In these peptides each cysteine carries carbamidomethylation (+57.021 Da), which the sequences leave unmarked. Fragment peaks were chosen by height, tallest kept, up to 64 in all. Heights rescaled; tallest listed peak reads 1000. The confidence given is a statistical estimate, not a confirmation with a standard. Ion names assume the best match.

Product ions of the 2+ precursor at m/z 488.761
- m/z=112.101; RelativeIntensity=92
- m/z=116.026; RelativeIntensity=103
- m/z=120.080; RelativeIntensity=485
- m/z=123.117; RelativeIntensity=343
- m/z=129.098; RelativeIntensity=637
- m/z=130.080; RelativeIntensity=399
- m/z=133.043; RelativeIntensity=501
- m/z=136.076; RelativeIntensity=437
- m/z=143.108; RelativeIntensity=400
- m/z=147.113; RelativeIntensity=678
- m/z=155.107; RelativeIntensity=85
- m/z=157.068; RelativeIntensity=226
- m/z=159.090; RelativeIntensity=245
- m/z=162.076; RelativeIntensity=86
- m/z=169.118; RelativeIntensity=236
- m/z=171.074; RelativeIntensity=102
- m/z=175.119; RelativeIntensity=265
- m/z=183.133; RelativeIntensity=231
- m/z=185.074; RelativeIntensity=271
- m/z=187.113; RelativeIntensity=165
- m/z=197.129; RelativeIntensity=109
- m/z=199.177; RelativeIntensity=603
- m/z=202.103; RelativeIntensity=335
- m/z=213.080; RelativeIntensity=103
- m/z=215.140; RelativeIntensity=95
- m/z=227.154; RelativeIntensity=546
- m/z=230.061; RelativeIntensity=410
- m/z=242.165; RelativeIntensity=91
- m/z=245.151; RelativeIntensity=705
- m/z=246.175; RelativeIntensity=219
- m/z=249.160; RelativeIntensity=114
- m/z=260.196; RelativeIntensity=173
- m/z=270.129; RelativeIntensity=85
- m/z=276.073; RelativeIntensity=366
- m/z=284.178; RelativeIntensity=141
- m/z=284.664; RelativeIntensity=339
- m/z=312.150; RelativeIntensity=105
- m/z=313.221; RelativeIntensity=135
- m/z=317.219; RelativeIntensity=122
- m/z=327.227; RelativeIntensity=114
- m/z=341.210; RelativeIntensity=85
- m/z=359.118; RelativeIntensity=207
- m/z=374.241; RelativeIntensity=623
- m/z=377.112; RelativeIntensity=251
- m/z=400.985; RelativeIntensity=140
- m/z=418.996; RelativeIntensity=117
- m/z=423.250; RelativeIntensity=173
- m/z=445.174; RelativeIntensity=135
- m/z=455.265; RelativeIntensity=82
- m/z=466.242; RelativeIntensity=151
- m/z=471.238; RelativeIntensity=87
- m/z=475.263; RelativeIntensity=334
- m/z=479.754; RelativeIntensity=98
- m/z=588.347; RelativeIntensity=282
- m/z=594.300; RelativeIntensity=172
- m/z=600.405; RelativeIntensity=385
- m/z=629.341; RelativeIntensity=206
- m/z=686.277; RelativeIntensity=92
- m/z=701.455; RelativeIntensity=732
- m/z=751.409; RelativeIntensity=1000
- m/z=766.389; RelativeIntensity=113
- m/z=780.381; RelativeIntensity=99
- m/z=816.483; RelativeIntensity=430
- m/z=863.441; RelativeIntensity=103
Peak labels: {"147.113": "y1", "260.196": "y2", "317.219": "y3", "374.241": "y4", "600.405": "y6", "701.455": "y7", "816.483": "y8", "377.112": "b3", "133.043": "a1", "479.754": "p-H2O++"}
Proposed peptide: CDTLLGGIK
ID confidence: firm
Lower-ranked matches: none in contention
Mods: only the fixed ones | Molecular formula: C41H73N11O14S | Intensity explained: 24% | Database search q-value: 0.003 | Species: Homo sapiens

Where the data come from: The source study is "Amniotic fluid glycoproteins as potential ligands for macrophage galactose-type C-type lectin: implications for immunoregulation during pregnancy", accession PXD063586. The sample analysed here came from Homo sapiens. Recorded for this sample: material: amniotic fluid. The digestion used trypsin. The spectra were recorded on Orbitrap Exploris 480.